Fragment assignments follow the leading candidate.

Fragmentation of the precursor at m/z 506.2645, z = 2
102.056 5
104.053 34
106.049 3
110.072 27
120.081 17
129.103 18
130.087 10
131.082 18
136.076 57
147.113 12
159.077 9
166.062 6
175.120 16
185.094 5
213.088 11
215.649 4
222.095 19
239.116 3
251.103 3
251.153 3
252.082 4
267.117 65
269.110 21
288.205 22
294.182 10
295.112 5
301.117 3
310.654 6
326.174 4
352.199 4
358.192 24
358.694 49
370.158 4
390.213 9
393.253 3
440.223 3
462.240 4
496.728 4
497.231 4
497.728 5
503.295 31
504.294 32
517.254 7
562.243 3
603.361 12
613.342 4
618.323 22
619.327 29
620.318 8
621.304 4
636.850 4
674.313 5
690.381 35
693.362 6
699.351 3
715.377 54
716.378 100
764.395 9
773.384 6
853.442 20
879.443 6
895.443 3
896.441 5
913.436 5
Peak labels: 175.120: y1 +R | 288.205: y2 +I | 690.381: y6 | 853.442: y7 +Y | 159.077: b2 +SA | 131.082: a2 | 136.076: imm(Y)
Candidate peptides:
1) SAYSVTDIR - 0.95
Modified residues: none | Calculated mass: 1010.5033 Da | Intensity explained: 19% | Protein's organism: Acididesulfobacillus acetoxydans | Residues whose order the peaks leave open: S1-A2, S4-D7
Probably co-isolated: MHTIHMAGNEVFK/3 at m/z 505.58, with 147.113: y1 | 269.110: b2 | 294.182: y2 | 370.158: b3 | 393.253: y3 | 693.362: y6 | 764.395: y7 | 895.443: y8

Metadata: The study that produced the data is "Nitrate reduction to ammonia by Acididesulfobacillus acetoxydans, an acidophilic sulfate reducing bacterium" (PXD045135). This one is from Acididesulfobacillus acetoxydans. Conditions of this sample: strain: DSM 29876; material: cells; medium: anoxic basal medium with glycerol and yeast extract; time: mid-exponential phase; treatment: nitrate as electron acceptor (20 mM nitrate). Enzyme used for proteolysis: trypsin. Fragmentation: HCD; instrument: Orbitrap Exploris 480.